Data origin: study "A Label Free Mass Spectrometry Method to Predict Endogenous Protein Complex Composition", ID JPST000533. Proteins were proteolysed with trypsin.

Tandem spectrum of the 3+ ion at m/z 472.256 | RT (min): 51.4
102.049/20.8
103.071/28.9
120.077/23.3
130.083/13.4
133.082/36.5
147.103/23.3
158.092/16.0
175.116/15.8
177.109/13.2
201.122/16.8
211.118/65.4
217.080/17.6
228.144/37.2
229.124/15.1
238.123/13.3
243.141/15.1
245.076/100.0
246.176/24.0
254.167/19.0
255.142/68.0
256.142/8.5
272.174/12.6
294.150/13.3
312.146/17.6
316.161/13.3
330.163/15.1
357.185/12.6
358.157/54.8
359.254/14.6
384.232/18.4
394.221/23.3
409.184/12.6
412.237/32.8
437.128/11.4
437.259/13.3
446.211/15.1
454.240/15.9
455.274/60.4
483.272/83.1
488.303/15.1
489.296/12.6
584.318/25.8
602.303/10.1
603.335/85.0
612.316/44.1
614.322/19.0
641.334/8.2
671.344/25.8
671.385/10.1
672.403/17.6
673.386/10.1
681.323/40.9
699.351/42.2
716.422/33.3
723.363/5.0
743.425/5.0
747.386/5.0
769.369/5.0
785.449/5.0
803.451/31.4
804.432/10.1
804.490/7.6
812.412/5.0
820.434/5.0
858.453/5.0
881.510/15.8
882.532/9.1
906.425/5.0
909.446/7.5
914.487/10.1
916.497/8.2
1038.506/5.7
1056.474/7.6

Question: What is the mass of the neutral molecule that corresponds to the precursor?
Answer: 1413.746 Da [(m/z − 1.00728) × 3].

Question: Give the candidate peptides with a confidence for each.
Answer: ARPSAESLDELVK
Reliability: 99%

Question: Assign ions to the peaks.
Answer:
y2 246.176
y4 488.303
y5 603.335
y6 716.422
y7 803.451
b2 228.144
b4 412.237
b5 483.272
b6 612.316
b7 699.351
b8 812.412
y7-H2O 785.449
y8-H2O 914.487
b2-NH3 211.118
b4-H2O 394.221
b7-H2O 681.323
b9-H2O 909.446
a5 455.274
a6 584.318
a7 671.344

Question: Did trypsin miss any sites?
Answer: The peptide contains none.